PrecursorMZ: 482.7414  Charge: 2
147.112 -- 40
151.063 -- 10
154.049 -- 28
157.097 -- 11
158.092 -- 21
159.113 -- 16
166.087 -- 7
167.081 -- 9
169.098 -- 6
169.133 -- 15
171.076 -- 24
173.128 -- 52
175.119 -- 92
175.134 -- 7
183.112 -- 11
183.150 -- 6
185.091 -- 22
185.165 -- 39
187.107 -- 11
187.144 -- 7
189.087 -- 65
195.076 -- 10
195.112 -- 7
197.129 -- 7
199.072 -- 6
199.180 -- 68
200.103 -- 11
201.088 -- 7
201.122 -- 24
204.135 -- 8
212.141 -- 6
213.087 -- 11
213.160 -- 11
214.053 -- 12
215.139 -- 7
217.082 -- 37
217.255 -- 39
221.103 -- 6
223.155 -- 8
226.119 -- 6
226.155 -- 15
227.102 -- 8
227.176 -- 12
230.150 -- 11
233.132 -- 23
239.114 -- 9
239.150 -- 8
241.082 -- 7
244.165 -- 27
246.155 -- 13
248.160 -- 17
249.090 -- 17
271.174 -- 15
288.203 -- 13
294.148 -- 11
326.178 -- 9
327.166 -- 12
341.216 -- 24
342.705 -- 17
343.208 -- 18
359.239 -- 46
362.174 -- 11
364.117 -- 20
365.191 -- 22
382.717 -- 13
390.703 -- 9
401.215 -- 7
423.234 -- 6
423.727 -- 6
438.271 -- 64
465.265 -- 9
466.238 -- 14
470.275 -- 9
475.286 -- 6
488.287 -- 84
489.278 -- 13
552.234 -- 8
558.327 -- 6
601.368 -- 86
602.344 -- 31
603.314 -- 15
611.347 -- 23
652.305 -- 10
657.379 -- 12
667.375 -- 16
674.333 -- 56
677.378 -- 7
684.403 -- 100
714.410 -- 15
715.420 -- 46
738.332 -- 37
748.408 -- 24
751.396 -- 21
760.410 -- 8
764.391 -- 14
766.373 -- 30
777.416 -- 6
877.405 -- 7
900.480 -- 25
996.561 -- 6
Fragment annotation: 158.09: y1-NH3, 175.12: y1, 189.09: a2, 199.07: b2-H2O, 217.08: b2, 271.17: y2-NH3, 288.20: y2, 359.24: y3, 364.12: b3, 470.28: y4-H2O, 488.29: y4, 601.37: y5, 684.40: y6-CH4SO, 748.41: y6
Rank 1: SEM[Oxidation]IEAIR
Probability: 99%
Alternative assignments: none found
Mods: oxidation on M3; Elemental formula: C39H69N11O15S; Monoisotopic mass: 963.4695 Da; Matched intensity: 31%; Backbone bonds with an ion: 6 of 7; From protein: Pumilio homolog 3 (PUM3, Q15397); Position in protein: 345-352; Precursor neutral mass: 963.468 Da

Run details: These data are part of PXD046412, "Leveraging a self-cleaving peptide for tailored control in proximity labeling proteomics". Source species: Homo sapiens. Recorded for this sample: material: cells; extract: streptavidin pull-down of biotinylated proteins. Proteins were subjected to digestion with trypsin. The data come from Q Exactive HF. Peaks come from MaxQuant's processed lists, in which most multiply charged fragments are given as 1+.